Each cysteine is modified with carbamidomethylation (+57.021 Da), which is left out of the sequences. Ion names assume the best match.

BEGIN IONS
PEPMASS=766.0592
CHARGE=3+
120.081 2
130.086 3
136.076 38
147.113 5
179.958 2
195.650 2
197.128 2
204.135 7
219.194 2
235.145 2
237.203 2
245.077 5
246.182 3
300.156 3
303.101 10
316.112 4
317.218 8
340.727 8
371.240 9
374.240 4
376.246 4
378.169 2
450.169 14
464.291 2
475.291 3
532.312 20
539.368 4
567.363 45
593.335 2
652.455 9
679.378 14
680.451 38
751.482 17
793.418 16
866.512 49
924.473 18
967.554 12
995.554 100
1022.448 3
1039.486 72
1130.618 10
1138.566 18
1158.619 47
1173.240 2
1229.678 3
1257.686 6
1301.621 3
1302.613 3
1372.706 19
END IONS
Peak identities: 147.11 y1 | 246.18 y2 | 317.22 y3 | 374.24 y4 | 475.29 y5 | 532.31 y6 | 679.38 y7 | 793.42 y8 | 1039.49 y10 | 1138.57 y11 | 1301.62 y12 | 371.24 b3 | 567.36 b5 | 680.45 b6 | 340.73 b6^2+ | 751.48 b7 | 376.25 b7^2+ | 866.51 b8 | 995.55 b9 | 1158.62 b10 | 1257.69 b11 | 1372.71 b12 | 130.09 y1-NH3 | 539.37 a5 | 652.46 a6 | 967.55 a9 | 1130.62 a10 | 197.13 internal-PV | 245.08 internal-DE | 300.16 internal-IAD | 316.11 internal-ADE | 378.17 internal-YVD | 120.08 immonium F | 136.08 immonium Y
Sequence: RTLPVIADEYVDMNFGTGAVK
Probability correct: 0.99
Modified residues: none; Bond coverage: 17 of 20; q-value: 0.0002; Measured neutral mass: 2295.156 Da

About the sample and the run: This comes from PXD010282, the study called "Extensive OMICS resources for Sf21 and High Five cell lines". The study covers Spodoptera frugiperda and Trichoplusia ni. Conditions of this sample: strain: High Five; material: cells; extract: tryptic peptides, high pH reversed-phase prefractionated; method: MaxQuant Andromeda peak list, HCD FTMS. Enzyme used for proteolysis: trypsin. Where isotope peaks gave a fragment's charge, it was converted to its singly charged m/z.